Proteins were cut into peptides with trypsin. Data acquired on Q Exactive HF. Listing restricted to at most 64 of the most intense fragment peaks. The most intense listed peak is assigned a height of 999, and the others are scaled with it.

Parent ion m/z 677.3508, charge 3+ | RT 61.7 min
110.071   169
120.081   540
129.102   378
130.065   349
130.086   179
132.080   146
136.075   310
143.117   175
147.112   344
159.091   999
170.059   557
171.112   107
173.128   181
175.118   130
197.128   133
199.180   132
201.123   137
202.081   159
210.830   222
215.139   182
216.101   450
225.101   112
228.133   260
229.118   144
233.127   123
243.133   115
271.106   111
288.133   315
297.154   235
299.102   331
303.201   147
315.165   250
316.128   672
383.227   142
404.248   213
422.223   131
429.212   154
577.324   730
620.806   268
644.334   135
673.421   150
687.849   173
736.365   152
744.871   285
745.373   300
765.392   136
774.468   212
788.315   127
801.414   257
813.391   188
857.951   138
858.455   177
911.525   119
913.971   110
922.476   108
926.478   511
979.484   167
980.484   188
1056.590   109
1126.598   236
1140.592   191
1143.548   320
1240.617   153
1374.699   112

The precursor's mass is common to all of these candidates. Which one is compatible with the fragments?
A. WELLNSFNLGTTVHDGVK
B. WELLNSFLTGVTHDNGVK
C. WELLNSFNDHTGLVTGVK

Option C. How many b and y ions does each candidate match? 12 for A, 13 for B and 16 for C.

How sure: 99%
Peak labels: 159.091 is imm W, 316.128 is b2, 120.081 is imm F, 129.102 is y1-H2O, 147.112 is y1, 288.133 is a2, 745.373 is y14++ 13C, 744.871 is y14++, 801.414 is y15++, 315.165 is internal LNS, 297.154 is internal LNS-H2O, 404.248 is y4, 774.468 is y8, 1140.592 is y11, 130.086 is y1-NH3, 858.455 is y16++ 13C, 687.849 is y13++, 110.071 is imm H, 429.212 is b3, 736.365 is y14-NH3++, 673.421 is y7, 303.201 is y3, 857.951 is y16++, 644.334 is y12++, 911.525 is y9, 1374.699 is y13, 913.971 is y17-NH3++, 922.476 is y17++